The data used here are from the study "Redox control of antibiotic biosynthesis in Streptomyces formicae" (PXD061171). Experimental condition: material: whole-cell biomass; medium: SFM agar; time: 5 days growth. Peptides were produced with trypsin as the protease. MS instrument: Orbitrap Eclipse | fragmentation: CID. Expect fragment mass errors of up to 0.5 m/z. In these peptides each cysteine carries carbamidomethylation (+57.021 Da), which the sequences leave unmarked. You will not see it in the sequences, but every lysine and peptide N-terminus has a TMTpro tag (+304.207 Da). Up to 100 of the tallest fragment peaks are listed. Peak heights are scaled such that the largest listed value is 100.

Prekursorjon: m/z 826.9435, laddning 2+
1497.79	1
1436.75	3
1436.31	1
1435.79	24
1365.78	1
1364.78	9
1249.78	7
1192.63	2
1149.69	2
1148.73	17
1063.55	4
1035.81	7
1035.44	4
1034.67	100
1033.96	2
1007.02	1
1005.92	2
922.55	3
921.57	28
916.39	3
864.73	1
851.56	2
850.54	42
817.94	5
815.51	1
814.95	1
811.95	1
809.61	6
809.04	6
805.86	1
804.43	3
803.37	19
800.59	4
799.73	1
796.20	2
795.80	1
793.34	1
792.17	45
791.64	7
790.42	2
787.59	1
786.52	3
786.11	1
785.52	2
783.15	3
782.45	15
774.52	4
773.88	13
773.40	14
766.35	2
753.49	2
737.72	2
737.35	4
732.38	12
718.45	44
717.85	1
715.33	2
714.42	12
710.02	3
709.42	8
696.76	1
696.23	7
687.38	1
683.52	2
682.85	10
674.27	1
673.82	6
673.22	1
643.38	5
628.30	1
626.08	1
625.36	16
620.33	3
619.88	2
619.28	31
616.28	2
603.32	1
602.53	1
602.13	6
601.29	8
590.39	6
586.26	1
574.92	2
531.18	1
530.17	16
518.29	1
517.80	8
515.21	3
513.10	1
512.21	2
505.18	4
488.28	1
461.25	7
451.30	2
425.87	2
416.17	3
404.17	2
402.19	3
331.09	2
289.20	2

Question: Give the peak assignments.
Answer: y5 (505.18); y6 (619.28); y7 (732.38); y8 (803.37); y10 (1063.55); y11 (1192.63); b2 (461.25); b3 (590.39); b4 (737.35); b5 (850.54); b6 (921.57); b7 (1034.67); b8 (1148.73); b9 (1249.78); b10 (1364.78); b11 (1435.79); y6-H2O (601.29); y7-H2O (714.42); a4 (709.42); p-H2O++ (817.94); y8 iso1 (804.43); b5 iso1 (851.56); b6 iso1 (922.55); b8 iso1 (1149.69); b10 iso1 (1365.78)

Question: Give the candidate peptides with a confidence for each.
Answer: GVEFIAINTDAQA (0.99)

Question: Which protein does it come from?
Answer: Cell division protein FtsZ (ftsZ, A0A291Q5K3), residues 34 to 46.

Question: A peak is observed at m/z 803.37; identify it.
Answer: Peak m/z 803.37 -> y8: the last 8 residues (AINTDAQA), charge 1+.

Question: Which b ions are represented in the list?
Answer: b2, b3, b4, b5, b6, b7, b8, b9, b10 and b11.

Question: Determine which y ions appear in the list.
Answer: y5, y6, y7, y8, y10 and y11.